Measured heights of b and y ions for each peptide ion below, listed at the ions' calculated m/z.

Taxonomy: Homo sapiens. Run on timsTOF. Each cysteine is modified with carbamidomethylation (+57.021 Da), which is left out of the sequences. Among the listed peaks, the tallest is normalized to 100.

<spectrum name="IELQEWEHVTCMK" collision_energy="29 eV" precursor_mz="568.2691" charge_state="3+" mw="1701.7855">
<mz_values>243.134 278.153 356.218 438.184 484.277 539.232 545.744 610.265 613.319 638.300 674.295 713.327 730.837 775.359 778.847 795.358 904.402 1090.481 1219.523 1347.582</mz_values>
<intensity_values>82 100 55 46 43 88 72 43 24 95 62 42 81 56 36 47 56 39 39 31</intensity_values>
<label>"b2" "y2" "b3" "y3" "b4" "y4" "y8++" "y9++" "b5" "y5" "y10++" "b11++" "y11++" "y6" "b12++" "y12++" "y7" "y8" "y9" "y10"</label>
</spectrum>

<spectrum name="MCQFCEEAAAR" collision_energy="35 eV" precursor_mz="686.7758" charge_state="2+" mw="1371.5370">
<mz_values>246.156 292.078 317.193 388.230 420.137 517.273 567.205 646.315 727.236 806.346 856.279 953.415 985.321 1056.358 1081.473 1127.396 1241.504</mz_values>
<intensity_values>31 55 30 55 36 100 48 27 25 14 27 80 20 47 93 18 13</intensity_values>
<label>"y2" "b2" "y3" "y4" "b3" "y5" "b4" "y6" "b5" "y7" "b6" "y8" "b7" "b8" "y9" "b9" "y10"</label>
</spectrum>

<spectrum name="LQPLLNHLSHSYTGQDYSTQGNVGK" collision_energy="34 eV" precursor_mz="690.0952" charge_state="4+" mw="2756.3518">
<mz_values>242.150 303.203 339.203 352.190 395.706 408.740 417.246 474.267 534.751 565.371 577.327 602.326 703.373 752.899 781.410 790.405 845.439 902.952 929.557 953.469 984.484 1016.589 1068.496 1196.554 1240.680 1322.641 1354.623</mz_values>
<intensity_values>36 45 42 69 42 69 49 75 56 56 14 54 100 69 61 46 73 32 34 39 43 19 10 46 16 16 23</intensity_values>
<label>"b2" "y3" "b3" "y7++" "y8++" "b7++" "y4" "y5" "y10++" "b5" "b10++" "y6" "y7" "b13++" "b14++" "y8" "b15++" "b16++" "b8" "y9" "b17++" "b9" "y10" "y11" "b11" "y24++" "y13"</label>
</spectrum>

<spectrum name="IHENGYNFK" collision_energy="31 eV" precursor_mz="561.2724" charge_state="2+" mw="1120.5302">
<mz_values>251.150 294.181 380.193 408.224 494.236 551.257 571.287 714.321 742.352 828.363 871.394 975.432 1008.453</mz_values>
<intensity_values>58 46 15 36 33 54 54 27 36 26 100 33 50</intensity_values>
<label>"b2" "y2" "b3" "y3" "b4" "b5" "y4" "b6" "y6" "b7" "y7" "b8" "y8"</label>
</spectrum>

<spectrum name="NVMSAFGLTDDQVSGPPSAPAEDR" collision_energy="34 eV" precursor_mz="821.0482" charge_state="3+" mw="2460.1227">
<mz_values>294.143 345.159 419.188 421.704 432.191 470.230 498.741 503.228 542.257 587.278 591.791 650.297 658.315 707.318 745.348 820.402 821.371 842.400 906.424 921.450 939.453 979.958 996.474 1015.477 1036.477 1058.993 1083.506 1124.513 1151.504 1182.575 1279.562 1378.631 1425.661 1465.663 1522.684</mz_values>
<intensity_values>34 44 14 49 30 56 86 44 62 100 47 32 18 17 12 26 30 22 40 15 43 39 54 41 25 28 21 49 11 36 25 21 34 20 15</intensity_values>
<label>"y5++" "b3" "y3" "y8++" "b4" "y9++" "y10++" "b5" "y11++" "y5" "y12++" "b6" "y6" "b7" "y7" "b8" "y16++" "y8" "y18++" "b9" "y9" "y19++" "y10" "y20++" "b10" "y21++" "y11" "y22++" "b11" "y12" "b12" "b13" "y14" "b14" "b15"</label>
</spectrum>

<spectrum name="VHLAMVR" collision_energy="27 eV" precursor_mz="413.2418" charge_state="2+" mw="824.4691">
<mz_values>237.135 274.187 350.219 476.265 552.296 589.349 651.365 726.408</mz_values>
<intensity_values>19 30 15 78 28 100 30 19</intensity_values>
<label>"b2" "y2" "b3" "y4" "b5" "y5" "b6" "y6"</label>
</spectrum>